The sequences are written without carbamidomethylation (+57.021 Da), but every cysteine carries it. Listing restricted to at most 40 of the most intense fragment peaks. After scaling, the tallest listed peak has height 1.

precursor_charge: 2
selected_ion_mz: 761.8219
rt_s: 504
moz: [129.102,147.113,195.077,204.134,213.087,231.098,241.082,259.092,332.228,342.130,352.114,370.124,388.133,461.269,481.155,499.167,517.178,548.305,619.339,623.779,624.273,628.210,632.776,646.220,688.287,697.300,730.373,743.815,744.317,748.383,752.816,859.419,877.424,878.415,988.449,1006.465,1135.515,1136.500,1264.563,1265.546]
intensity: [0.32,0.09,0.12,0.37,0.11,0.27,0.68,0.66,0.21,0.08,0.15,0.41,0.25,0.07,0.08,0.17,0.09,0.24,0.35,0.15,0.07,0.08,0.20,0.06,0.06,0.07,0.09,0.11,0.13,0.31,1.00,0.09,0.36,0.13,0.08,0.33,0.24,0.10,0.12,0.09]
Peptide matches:
#1 EEEEEEEASEKGK [99%]
Modifications: none
Mass error: -1.7 ppm
Cleavages seen: 12 of 12
Observed mass: 1521.629 Da
Order taken from the database: none
Matched peaks:
129.102,y1-H2O
147.113,y1
204.134,y2
231.098,a2
241.082,b2-H2O
259.092,b2
332.228,y3
370.124,b3-H2O
388.133,b3
461.269,y4
499.167,b4-H2O
517.178,b4
548.305,y5
619.339,y6
623.779,y11-H2O++
624.273,y11-NH3++
628.210,b5-H2O
632.776,y11++
646.220,b5
688.287,y12-H2O++
697.300,y12++
730.373,y7-H2O
748.383,y7
752.816,parent-H2O++
859.419,y8-H2O
877.424,y8
988.449,y9-H2O
1006.465,y9
1135.515,y10
1264.563,y11

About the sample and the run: Organism(s): Homo sapiens. Experimental condition: strain: LoVo. The peptides come from proteins digested with trypsin. The method of fragmentation was HCD.